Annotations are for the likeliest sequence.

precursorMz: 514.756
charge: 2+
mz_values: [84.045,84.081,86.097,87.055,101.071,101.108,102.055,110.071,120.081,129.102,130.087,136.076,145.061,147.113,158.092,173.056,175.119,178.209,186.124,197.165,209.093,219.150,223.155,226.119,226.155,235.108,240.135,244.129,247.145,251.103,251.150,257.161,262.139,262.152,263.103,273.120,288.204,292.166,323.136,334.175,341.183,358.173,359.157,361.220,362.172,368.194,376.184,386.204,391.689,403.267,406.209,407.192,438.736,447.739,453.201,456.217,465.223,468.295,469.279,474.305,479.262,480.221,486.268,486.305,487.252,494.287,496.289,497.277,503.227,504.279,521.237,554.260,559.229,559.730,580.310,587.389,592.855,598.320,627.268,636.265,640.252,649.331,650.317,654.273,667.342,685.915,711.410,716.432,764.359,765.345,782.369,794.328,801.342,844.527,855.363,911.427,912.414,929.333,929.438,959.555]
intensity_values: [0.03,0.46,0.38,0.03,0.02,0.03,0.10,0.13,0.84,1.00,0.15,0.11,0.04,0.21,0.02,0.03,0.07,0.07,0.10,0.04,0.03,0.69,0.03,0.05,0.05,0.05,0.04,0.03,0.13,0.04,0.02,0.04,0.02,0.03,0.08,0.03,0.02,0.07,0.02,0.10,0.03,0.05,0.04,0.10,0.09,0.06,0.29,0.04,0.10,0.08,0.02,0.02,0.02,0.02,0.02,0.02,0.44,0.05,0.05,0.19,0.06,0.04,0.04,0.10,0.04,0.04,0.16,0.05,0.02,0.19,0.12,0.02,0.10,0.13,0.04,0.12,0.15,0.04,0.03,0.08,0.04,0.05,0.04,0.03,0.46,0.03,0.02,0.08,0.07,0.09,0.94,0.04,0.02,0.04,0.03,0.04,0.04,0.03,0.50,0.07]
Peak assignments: 147.11 y1, 262.14 y2, 376.18 y3, 504.28 y4, 667.34 y5, 334.18 y5(2+), 782.37 y6, 391.69 y6(2+), 929.44 y7, 465.22 y7(2+), 247.15 b2, 362.17 b3, 129.10 y1-18, 130.09 y1-17, 358.17 y3-18, 359.16 y3-17, 486.27 y4-18, 487.25 y4-17, 244.13 y4-17(2+), 650.32 y5-17, 764.36 y6-18, 765.35 y6-17, 911.43 y7-18, 912.41 y7-17, 456.22 y7-18(2+), 219.15 a2, 235.11 internal FD-28, 263.10 internal FD, 292.17 internal YK, 406.21 internal YKN, 407.19 internal DYK, 521.24 internal DYKN, 554.26 internal FDYK, 84.08 imm(K-17), 87.06 imm(N), 101.11 imm(K), 120.08 imm(F), 136.08 imm(Y)
Plausible peptides:
#1 VFDYKNN(+0.98)K [95%]
Elemental formula: C47H69N11O15
Calculated mass: 1027.4975 Da
Bonds covered: 7 of 7
Neutral mass: 1027.497 Da
Order not shown by the fragments: none

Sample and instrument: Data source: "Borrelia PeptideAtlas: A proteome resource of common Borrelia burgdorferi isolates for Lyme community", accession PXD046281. Sampled organism(s): Borreliella burgdorferi. Recorded for this sample: run type: fraction series; strain: B31-5A4; extract: total proteome, high pH reversed-phase fractionation; fraction: fraction 10.